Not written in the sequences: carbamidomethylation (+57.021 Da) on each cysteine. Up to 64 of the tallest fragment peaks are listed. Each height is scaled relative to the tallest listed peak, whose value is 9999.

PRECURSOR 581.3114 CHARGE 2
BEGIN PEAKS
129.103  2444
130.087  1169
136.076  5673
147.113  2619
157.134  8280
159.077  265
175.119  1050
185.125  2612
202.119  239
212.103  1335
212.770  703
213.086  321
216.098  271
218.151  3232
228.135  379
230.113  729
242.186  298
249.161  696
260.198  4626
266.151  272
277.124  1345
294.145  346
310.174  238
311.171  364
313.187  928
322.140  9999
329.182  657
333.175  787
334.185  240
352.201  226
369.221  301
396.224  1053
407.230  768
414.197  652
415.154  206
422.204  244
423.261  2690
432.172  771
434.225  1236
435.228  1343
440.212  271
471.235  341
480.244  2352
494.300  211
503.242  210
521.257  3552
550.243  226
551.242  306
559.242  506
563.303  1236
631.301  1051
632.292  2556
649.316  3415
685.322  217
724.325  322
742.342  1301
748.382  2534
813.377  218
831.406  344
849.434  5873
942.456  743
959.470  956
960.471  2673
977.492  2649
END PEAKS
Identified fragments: 147.113 is y1+ +K; 218.151 is y2+ +A; 333.175 is y3+ +D; 434.225 is y4+ +T; 521.257 is y5+ +S; 649.316 is y6+ +Q; 748.382 is y7+ +V; 849.434 is y8+ +T; 977.492 is y9+ +Q; 313.187 is b3+ +AIQ; 129.103 is y1-H2O+; 130.087 is y1-NH3+; 503.242 is y5-H2O+; 631.301 is y6-H2O+; 632.292 is y6-NH3+; 960.471 is y9-NH3+; 480.244 is y9-H2O++; 396.224 is b4-H2O+; 157.134 is a2+; 202.119 is int. QT-CO; 212.103 is int. QT-H2O; 216.098 is int. QS; 228.135 is int. VQ; 230.113 is int. QT; 311.171 is int. QTV-H2O; 329.182 is int. QTV; 432.172 is int. QSTD
Candidate peptides: {"AIQTVQSTDAK": 0.99}
PTMs: none; Molecular formula: C48H84N14O19; Monoisotopic mass: 1160.6037 Da; Error: +3.9 ppm; Matched intensity: 56%; Bond coverage: 9 of 10; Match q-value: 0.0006; Taxon: Brucella abortus; Observed mass: 1160.608 Da; Termini: one end was not made by the enzyme; Order not shown by the fragments: A1-I2

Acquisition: Organism of origin: Brucella abortus. Sample details: strain: 104-M; material: cells. Protein cleavage by trypsin. Tandem mass spectra were obtained on Q Exactive.